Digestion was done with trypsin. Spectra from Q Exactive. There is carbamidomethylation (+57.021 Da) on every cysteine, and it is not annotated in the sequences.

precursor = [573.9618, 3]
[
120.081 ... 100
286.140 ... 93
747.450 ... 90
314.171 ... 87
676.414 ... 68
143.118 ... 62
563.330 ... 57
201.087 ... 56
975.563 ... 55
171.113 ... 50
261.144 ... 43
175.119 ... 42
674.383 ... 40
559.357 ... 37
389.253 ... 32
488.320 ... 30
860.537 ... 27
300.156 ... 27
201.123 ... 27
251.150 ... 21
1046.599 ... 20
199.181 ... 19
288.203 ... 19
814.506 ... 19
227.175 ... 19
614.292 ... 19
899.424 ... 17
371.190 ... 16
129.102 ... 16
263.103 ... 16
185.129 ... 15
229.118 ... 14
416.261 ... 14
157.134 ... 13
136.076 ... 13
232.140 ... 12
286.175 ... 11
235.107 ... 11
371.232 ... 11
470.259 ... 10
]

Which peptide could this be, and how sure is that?
LHTFDLGDFDAVTIR (0.99)

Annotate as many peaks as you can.
175.119: y1; 288.203: y2; 389.253: y3; 488.320: y4; 559.357: y5; 674.383: y6; 251.150: b2; 614.292: b5; 899.424: b8; 286.140: int DLG; 120.081: immonium F

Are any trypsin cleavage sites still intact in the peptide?
Zero.

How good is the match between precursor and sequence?
Taking 573.9615 as the calculated m/z, the error equals +0.5 ppm.

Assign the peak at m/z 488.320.
m/z: 488.320 | Ion: y4 | Description: the last 4 residues (VTIR), charge 1+

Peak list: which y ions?
y1, y2, y3, y4, y5 and y6.